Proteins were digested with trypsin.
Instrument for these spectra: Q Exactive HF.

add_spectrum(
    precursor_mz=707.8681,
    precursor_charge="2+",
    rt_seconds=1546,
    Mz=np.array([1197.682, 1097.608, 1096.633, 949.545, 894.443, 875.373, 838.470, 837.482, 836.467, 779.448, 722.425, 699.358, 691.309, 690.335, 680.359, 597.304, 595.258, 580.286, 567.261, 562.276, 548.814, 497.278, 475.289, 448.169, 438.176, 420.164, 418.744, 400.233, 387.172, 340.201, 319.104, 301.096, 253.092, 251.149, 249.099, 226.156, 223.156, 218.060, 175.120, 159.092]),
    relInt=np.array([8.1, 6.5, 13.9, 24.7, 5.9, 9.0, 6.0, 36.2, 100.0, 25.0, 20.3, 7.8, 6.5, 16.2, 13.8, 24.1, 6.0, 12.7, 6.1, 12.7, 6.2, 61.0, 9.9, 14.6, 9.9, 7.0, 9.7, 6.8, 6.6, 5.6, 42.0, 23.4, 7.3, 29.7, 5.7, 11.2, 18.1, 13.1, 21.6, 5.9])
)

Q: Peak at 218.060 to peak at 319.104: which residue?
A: The gap amounts to 101.044; the matching residue is threonine (T) at residue mass 101.048.

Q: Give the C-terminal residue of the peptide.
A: That is arginine (R).

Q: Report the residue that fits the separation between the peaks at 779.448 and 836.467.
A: They sit 57.019 apart, and that matches glycine (G) (residue mass 57.021).

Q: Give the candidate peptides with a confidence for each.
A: C[Carbamidomethyl]GTFLGGPKPPQR
Certainty: 99%
Runners-up: none in contention

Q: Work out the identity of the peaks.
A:
| m/z | ion |
|---|---|
| 175.120 | y1+ |
| 218.060 | b2+ |
| 226.156 | int PK |
| 301.096 | b3-H2O+ |
| 319.104 | b3+ |
| 400.233 | y3+ |
| 418.744 | y8++ |
| 448.169 | b4-H2O+ |
| 475.289 | y9++ |
| 497.278 | y4+ |
| 548.814 | y10++ |
| 699.358 | precursor-NH3++ |
| 722.425 | y6+ |
| 779.448 | y7+ |
| 836.467 | y8+ |
| 949.545 | y9+ |
| 1096.633 | y10+ |
| 1197.682 | y11+ |

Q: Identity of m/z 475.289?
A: For m/z 475.289, the assignment is y9++: the last 9 residues (LGGPKPPQR), charge 2+.

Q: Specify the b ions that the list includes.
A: b2 and b3.

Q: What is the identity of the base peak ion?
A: m/z: 836.467 | Ion: y8+ | Description: the last 8 residues (GGPKPPQR), charge 1+

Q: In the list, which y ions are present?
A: y1, y3, y4, y6, y7, y8, y9, y10 and y11.